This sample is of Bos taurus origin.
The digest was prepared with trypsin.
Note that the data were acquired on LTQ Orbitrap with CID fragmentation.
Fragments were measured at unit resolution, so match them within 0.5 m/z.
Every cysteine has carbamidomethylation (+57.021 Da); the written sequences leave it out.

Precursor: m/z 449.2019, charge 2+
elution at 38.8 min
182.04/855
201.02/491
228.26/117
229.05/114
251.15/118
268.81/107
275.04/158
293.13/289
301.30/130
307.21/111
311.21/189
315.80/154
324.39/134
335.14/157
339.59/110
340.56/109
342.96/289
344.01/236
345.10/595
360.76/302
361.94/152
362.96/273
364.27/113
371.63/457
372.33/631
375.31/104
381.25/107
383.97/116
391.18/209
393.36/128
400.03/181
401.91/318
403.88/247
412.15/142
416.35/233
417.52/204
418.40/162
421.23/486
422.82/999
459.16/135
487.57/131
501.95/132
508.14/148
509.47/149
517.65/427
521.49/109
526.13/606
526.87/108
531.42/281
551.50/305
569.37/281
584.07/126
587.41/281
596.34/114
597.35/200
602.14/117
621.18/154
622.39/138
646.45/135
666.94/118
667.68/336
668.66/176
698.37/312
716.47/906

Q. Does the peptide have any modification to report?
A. Negative.

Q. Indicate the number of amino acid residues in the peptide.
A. A total of 8 residues.

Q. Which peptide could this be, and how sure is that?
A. ATQASQEY
ID confidence: 0.98

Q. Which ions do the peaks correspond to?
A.
mz,ion
311.21,y2
597.35,y5
301.30,b3
372.33,b4
587.41,b6
716.47,b7
569.37,b6-H2O

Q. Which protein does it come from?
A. Histone H2A (H2AFX, Q17QG8), residues 136 to 143.